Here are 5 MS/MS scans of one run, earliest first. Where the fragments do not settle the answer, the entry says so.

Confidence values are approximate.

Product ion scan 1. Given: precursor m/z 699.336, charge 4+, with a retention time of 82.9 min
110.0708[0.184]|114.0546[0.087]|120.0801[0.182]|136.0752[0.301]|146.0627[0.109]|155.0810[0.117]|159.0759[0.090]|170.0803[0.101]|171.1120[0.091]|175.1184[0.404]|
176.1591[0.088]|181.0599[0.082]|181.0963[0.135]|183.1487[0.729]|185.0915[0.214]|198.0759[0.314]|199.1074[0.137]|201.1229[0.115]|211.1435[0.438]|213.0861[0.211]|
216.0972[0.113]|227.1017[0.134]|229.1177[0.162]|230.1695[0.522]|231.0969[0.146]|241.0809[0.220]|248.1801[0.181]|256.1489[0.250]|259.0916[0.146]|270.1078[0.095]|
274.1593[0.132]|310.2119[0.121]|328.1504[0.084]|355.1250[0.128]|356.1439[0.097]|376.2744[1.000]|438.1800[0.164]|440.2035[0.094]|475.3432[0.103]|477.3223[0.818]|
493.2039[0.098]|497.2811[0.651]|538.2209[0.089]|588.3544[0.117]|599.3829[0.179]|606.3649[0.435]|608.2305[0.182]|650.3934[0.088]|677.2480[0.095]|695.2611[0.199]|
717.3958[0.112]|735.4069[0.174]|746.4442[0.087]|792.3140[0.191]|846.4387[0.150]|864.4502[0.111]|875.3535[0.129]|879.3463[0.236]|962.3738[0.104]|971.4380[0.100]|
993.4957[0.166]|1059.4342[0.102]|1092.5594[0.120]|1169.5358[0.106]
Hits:
#1 (ac)-AAPEEHDSPTEASQPIVEEEETK(tmt) | secure, 99%
Ions assigned:
110.0708[0.184] imm H|114.0546[0.087] b_1|120.0801[0.182] ?|136.0752[0.301] ?|146.0627[0.109] ?|155.0810[0.117] ?|159.0759[0.090] ?|170.0803[0.101] ?|171.1120[0.091] ?|175.1184[0.404] ?|
176.1591[0.088] ?|181.0599[0.082] ?|181.0963[0.135] ?|183.1487[0.729] ?|185.0915[0.214] b_2|198.0759[0.314] ?|199.1074[0.137] ?|201.1229[0.115] ?|211.1435[0.438] ?|213.0861[0.211] ?|
216.0972[0.113] ?|227.1017[0.134] ?|229.1177[0.162] ?|230.1695[0.522] tag ion|231.0969[0.146] ?|241.0809[0.220] ?|248.1801[0.181] ?|256.1489[0.250] ?|259.0916[0.146] ?|270.1078[0.095] ?|
274.1593[0.132] ?|310.2119[0.121] int. PIV|328.1504[0.084] int. PTE|355.1250[0.128] ?|356.1439[0.097] int. PEE|376.2744[1.000] y_1|438.1800[0.164] ?|440.2035[0.094] ?|475.3432[0.103] ?|477.3223[0.818] y_2|
493.2039[0.098] int. PEEH|497.2811[0.651] ?|538.2209[0.089] ?|588.3544[0.117] y_3-H2O|599.3829[0.179] ?|606.3649[0.435] y_3|608.2305[0.182] int. PEEHD|650.3934[0.088] ?|677.2480[0.095] ?|695.2611[0.199] int. PEEHDS|
717.3958[0.112] y_4-H2O|735.4069[0.174] y_4|746.4442[0.087] ?|792.3140[0.191] b_7|846.4387[0.150] y_5-H2O|864.4502[0.111] y_5|875.3535[0.129] ?|879.3463[0.236] b_8|962.3738[0.104] ?|971.4380[0.100] ?|
993.4957[0.166] y_6|1059.4342[0.102] b_10-H2O|1092.5594[0.120] y_7|1169.5358[0.106] ?

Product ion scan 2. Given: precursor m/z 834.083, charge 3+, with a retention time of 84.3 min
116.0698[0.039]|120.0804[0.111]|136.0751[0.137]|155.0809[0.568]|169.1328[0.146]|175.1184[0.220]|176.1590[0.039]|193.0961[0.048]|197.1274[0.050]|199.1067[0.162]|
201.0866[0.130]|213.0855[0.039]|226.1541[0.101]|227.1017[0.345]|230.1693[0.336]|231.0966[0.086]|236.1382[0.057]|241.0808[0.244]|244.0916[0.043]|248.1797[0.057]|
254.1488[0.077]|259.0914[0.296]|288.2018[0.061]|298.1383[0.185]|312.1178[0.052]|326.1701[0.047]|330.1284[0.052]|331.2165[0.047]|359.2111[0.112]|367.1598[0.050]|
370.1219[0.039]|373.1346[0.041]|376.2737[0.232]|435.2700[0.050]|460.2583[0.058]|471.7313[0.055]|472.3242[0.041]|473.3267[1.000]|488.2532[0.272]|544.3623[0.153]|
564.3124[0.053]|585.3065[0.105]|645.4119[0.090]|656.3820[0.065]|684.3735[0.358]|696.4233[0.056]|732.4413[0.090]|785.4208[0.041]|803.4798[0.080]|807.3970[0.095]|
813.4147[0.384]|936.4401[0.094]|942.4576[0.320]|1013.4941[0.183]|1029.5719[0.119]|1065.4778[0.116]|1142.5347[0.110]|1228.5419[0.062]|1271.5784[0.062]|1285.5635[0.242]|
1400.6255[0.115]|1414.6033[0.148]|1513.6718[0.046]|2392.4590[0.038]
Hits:
#1 (tmt)-EEPVEEAEEEAPEASTAPK(tmt) | secure, 99%
Ions assigned:
116.0698[0.039] ?|120.0804[0.111] ?|136.0751[0.137] ?|155.0809[0.568] ?|169.1328[0.146] int. PV-CO|175.1184[0.220] ?|176.1590[0.039] ?|193.0961[0.048] ?|197.1274[0.050] int. PV|199.1067[0.162] int. EP-CO|
201.0866[0.130] int. EA|213.0855[0.039] ?|226.1541[0.101] ?|227.1017[0.345] int. EP|230.1693[0.336] tag ion|231.0966[0.086] int. EE-CO|236.1382[0.057] ?|241.0808[0.244] int. EE-H2O|244.0916[0.043] ?|248.1797[0.057] ?|
254.1488[0.077] ?|259.0914[0.296] int. EE|288.2018[0.061] ?|298.1383[0.185] int. EAP|312.1178[0.052] int. EEA-H2O|326.1701[0.047] int. EPV|330.1284[0.052] int. EEA|331.2165[0.047] a_1|359.2111[0.112] b_1|367.1598[0.050] ?|
370.1219[0.039] ?|373.1346[0.041] ?|376.2737[0.232] y_1|435.2700[0.050] ?|460.2583[0.058] a_2|471.7313[0.055] ?|472.3242[0.041] ?|473.3267[1.000] y_2|488.2532[0.272] b_2|544.3623[0.153] y_3|
564.3124[0.053] ?|585.3065[0.105] b_3|645.4119[0.090] y_4|656.3820[0.065] a_4|684.3735[0.358] b_4|696.4233[0.056] ?|732.4413[0.090] y_5|785.4208[0.041] a_5|803.4798[0.080] y_6|807.3970[0.095] ?|
813.4147[0.384] b_5|936.4401[0.094] ?|942.4576[0.320] b_6|1013.4941[0.183] b_7|1029.5719[0.119] y_8|1065.4778[0.116] ?|1142.5347[0.110] b_8|1228.5419[0.062] ?|1271.5784[0.062] b_9|1285.5635[0.242] ?|
1400.6255[0.115] b_10|1414.6033[0.148] ?|1513.6718[0.046] ?|2392.4590[0.038] ?

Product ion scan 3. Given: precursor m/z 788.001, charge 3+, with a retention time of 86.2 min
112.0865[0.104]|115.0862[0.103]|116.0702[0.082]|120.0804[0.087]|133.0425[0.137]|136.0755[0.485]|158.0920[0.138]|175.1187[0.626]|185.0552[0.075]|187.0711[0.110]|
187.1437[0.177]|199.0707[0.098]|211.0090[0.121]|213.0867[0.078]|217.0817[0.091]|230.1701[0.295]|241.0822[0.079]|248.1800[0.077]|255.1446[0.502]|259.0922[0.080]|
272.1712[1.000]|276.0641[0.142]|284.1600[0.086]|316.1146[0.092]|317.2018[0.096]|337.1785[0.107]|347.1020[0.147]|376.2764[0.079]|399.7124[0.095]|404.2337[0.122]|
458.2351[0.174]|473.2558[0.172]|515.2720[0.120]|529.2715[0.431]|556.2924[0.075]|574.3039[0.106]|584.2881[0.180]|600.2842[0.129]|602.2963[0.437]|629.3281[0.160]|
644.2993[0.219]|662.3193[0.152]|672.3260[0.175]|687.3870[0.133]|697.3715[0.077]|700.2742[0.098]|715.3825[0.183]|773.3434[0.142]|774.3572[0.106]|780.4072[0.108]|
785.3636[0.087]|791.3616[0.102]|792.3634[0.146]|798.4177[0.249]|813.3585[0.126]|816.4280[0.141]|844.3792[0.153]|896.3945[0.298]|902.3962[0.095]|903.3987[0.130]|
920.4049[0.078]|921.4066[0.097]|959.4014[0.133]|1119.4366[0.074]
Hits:
#1 (tmt)-SSS(ph)EITLSEC(cam)DAEDAGEPR | probable, 95%
Ions assigned:
112.0865[0.104] imm R-NH3|115.0862[0.103] ?|116.0702[0.082] ?|120.0804[0.087] ?|133.0425[0.137] imm C(cam)|136.0755[0.485] ?|158.0920[0.138] y_1-NH3|175.1187[0.626] y_1|185.0552[0.075] ?|187.0711[0.110] int. DA|
187.1437[0.177] ?|199.0707[0.098] int. SE-H2O|211.0090[0.121] ?|213.0867[0.078] ?|217.0817[0.091] int. SE|230.1701[0.295] tag ion|241.0822[0.079] ?|248.1800[0.077] ?|255.1446[0.502] y_2-NH3|259.0922[0.080] ?|
272.1712[1.000] y_2|276.0641[0.142] int. C(cam)D|284.1600[0.086] ?|316.1146[0.092] int. DAE|317.2018[0.096] b_1|337.1785[0.107] ?|347.1020[0.147] int. C(cam)DA|376.2764[0.079] ?|399.7124[0.095] ?|404.2337[0.122] b_2|
458.2351[0.174] y_4|473.2558[0.172] b_3-H3PO4|515.2720[0.120] ?|529.2715[0.431] y_5|556.2924[0.075] ?|574.3039[0.106] ?|584.2881[0.180] ?|600.2842[0.129] ?|602.2963[0.437] b_4-H3PO4|629.3281[0.160] ?|
644.2993[0.219] y_6|662.3193[0.152] ?|672.3260[0.175] ?|687.3870[0.133] ?|697.3715[0.077] ?|700.2742[0.098] b_4|715.3825[0.183] b_5-H3PO4|773.3434[0.142] y_7|774.3572[0.106] ?|780.4072[0.108] ?|
785.3636[0.087] a_5|791.3616[0.102] ?|792.3634[0.146] ?|798.4177[0.249] ?|813.3585[0.126] b_5|816.4280[0.141] b_6-H3PO4|844.3792[0.153] y_8|896.3945[0.298] y_16^2|902.3962[0.095] ?|903.3987[0.130] ?|
920.4049[0.078] ?|921.4066[0.097] ?|959.4014[0.133] y_9|1119.4366[0.074] y_10

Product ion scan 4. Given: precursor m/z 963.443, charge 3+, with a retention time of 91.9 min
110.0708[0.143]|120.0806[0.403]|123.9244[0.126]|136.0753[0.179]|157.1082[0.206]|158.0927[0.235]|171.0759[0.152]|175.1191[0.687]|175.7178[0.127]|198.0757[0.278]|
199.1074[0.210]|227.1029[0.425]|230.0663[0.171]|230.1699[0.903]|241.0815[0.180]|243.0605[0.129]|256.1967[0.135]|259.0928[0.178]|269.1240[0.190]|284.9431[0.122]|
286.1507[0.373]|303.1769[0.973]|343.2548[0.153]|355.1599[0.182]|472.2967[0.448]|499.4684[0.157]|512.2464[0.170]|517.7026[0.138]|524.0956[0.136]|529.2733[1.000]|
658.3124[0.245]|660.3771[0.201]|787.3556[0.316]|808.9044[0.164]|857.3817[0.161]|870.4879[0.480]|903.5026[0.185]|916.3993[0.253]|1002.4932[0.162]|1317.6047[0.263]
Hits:
#1 (tmt)-LESTARPSESS(ph)EEFLEEEPEQR | outside chance, 30%
#2 (tmt)-LESTARPSES(ph)SEEFLEEEPEQR | outside chance, 30%
#3 (tmt)-LESTARPS(ph)ESSEEFLEEEPEQR | outside chance, 25%
Same sequence; the site is what is uncertain.
Ions assigned (best match):
110.0708[0.143] ?|120.0806[0.403] imm F|123.9244[0.126] ?|136.0753[0.179] ?|157.1082[0.206] y_1-H2O|158.0927[0.235] y_1-NH3|171.0759[0.152] ?|175.1191[0.687] y_1|175.7178[0.127] ?|198.0757[0.278] ?|
199.1074[0.210] int. EP-CO|227.1029[0.425] int. EP|230.0663[0.171] ?|230.1699[0.903] tag ion|241.0815[0.180] int. EE-H2O|243.0605[0.129] ?|256.1967[0.135] ?|259.0928[0.178] int. EE|269.1240[0.190] ?|284.9431[0.122] ?|
286.1507[0.373] y_2-NH3|303.1769[0.973] y_2|343.2548[0.153] b_1|355.1599[0.182] int. PEQ|472.2967[0.448] b_2|499.4684[0.157] ?|512.2464[0.170] y_4-NH3|517.7026[0.138] ?|524.0956[0.136] ?|529.2733[1.000] y_4|
658.3124[0.245] y_5|660.3771[0.201] b_4|787.3556[0.316] y_6|808.9044[0.164] ?|857.3817[0.161] ?|870.4879[0.480] b_6-NH3|903.5026[0.185] ?|916.3993[0.253] y_7|1002.4932[0.162] b_16-H3PO4^2|1317.6047[0.263] ?

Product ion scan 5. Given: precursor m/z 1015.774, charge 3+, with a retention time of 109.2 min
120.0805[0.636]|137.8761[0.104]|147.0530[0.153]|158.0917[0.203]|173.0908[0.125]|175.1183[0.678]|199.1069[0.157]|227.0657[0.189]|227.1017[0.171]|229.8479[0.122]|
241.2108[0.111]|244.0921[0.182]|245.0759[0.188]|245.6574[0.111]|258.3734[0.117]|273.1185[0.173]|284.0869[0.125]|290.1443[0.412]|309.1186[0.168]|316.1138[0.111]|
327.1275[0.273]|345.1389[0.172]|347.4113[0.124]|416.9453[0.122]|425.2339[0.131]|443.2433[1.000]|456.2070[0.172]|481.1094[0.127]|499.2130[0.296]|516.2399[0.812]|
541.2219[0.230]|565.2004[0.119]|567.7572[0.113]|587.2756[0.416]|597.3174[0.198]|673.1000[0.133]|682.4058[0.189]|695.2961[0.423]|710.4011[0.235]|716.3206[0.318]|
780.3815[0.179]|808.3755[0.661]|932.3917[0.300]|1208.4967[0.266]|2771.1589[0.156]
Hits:
#1 (tmt)-GSS(ph)PGIQDTLEAEDGAFETDEAPEDR | favoured, 70%
#2 (tmt)-GS(ph)SPGIQDTLEAEDGAFETDEAPEDR | outside chance, 20%
Same sequence; the site is what is uncertain.
Ions assigned (best match):
120.0805[0.636] imm F|137.8761[0.104] ?|147.0530[0.153] ?|158.0917[0.203] y_1-NH3|173.0908[0.125] ?|175.1183[0.678] y_1|199.1069[0.157] int. PE-CO|227.0657[0.189] int. ED-H2O|227.1017[0.171] int. PE|229.8479[0.122] ?|
241.2108[0.111] ?|244.0921[0.182] int. QD|245.0759[0.188] int. ED|245.6574[0.111] ?|258.3734[0.117] ?|273.1185[0.173] y_2-NH3|284.0869[0.125] ?|290.1443[0.412] y_2|309.1186[0.168] ?|316.1138[0.111] int. AED|
327.1275[0.273] int. QDT-H2O|345.1389[0.172] int. QDT|347.4113[0.124] ?|416.9453[0.122] ?|425.2339[0.131] ?|443.2433[1.000] b_3-H3PO4|456.2070[0.172] ?|481.1094[0.127] ?|499.2130[0.296] y_4-NH3|516.2399[0.812] y_4|
541.2219[0.230] b_3|565.2004[0.119] ?|567.7572[0.113] ?|587.2756[0.416] y_5|597.3174[0.198] b_5-H3PO4|673.1000[0.133] ?|682.4058[0.189] ?|695.2961[0.423] b_5|710.4011[0.235] b_6-H3PO4|716.3206[0.318] y_6|
780.3815[0.179] a_6|808.3755[0.661] b_6|932.3917[0.300] y_8|1208.4967[0.266] y_10|2771.1589[0.156] ?

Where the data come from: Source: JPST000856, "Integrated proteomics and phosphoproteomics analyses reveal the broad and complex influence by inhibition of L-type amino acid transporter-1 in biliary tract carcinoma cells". The sample derives from Homo sapiens. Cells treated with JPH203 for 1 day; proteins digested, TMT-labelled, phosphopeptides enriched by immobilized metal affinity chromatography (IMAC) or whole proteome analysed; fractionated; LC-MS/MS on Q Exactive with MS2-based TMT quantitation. Experimental condition: strain: KKU-100; material: biliary tract cancer cells; extract: whole proteome. For digestion, trypsin was used. Source instrument: Q Exactive.